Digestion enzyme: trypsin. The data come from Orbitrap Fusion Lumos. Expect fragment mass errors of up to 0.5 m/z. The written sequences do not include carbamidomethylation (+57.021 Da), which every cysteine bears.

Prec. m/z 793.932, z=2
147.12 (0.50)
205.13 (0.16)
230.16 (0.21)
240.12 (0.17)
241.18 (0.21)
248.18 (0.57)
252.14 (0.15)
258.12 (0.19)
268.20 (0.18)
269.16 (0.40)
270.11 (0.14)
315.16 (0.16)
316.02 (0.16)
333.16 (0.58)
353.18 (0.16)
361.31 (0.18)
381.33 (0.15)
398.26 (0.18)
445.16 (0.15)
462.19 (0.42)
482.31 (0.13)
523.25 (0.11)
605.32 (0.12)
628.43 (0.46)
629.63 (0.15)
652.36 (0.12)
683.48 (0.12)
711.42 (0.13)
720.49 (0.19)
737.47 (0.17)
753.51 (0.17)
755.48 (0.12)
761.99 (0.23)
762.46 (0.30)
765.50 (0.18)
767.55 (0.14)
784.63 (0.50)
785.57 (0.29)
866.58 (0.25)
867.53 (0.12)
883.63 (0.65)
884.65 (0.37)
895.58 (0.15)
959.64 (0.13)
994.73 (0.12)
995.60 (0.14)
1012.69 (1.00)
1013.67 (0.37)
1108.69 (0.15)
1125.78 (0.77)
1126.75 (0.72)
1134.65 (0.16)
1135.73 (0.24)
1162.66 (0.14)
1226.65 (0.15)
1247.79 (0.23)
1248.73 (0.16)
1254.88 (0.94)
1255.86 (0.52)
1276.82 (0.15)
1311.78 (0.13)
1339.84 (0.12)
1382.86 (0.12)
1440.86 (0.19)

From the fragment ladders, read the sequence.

Precursor (2+) at m/z 793.932: neutral mass 1585.849 Da.

y ladder from the C-terminus, baseline water + proton = 19.018:
y1 147.12: +128.10 = K/Q
y2 248.18: +101.06 = T
y3 361.31: +113.13 = L/I
y 628.43: +267.12 = residues left unassigned
y 784.63: +156.20 = R
y 883.63: +99.00 = V
y 1012.69: +129.06 = E
y 1125.78: +113.09 = L/I
y 1254.88: +129.10 = E
y 1382.86: +127.98 = K/Q
MH+ - last y ion: 204.00 = possibly F + G, or G + M(+15.99)

b series, reading in from the N-terminus, initial value a proton (1.007):
b2 205.13: +204.12 = possibly F + G, or G + M(+15.99)
b3 333.16: +128.03 = K/Q
b4 462.19: +129.03 = E
b 959.64: +497.45 = residues left unassigned
b 1226.65: +267.01 = residues left unassigned
b 1339.84: +113.19 = L/I
b 1440.86: +101.02 = T
What is left from the last b ion to MH+ less water: 127.99 = K/Q

What the steps support is {204.12}(K/Q)ELEVR{267.01}LT(K/Q); they leave the rest open. L is written for L/I.

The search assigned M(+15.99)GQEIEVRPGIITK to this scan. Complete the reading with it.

204.12 Da is M(+15.99)G, whose residues add up to 204.057.
267.01 Da is PGI, whose residues add up to 267.158.
Its calculated mass is 1585.850 Da, and the precursor gives 1585.849.

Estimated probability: 0.99
Explained peaks:
| m/z | ion |
|---|---|
| 1012.69 | y9 |
| 1254.88 | y11 |
| 1125.78 | y10 |
| 883.63 | y8 |
| 333.16 | b3 |
| 248.18 | y2 |
| 1255.86 | y11 isotope |
| 147.12 | y1 |
| 784.63 | y7 |
| 628.43 | y6 |
| 462.19 | b4 |
| 884.65 | y8 isotope |
| 1013.67 | y9 isotope |
| 785.57 | y7 isotope |
| 866.58 | y8-NH3 |
| 230.16 | y2-H2O |
| 720.49 | y13++ |
| 1440.86 | b13 |
| 361.31 | y3 |
| 315.16 | b3-H2O |
| 205.13 | b2 |
| 1108.69 | y10-NH3 |
| 1226.65 | b11 |
| 445.16 | b4-NH3 |
| 767.55 | y7-NH3 |
| 995.60 | y9-NH3 |
| 959.64 | b8 |
| 1311.78 | a12 |
| 1339.84 | b12 |
| 1382.86 | y12 |
| 867.53 | y8-NH3 isotope |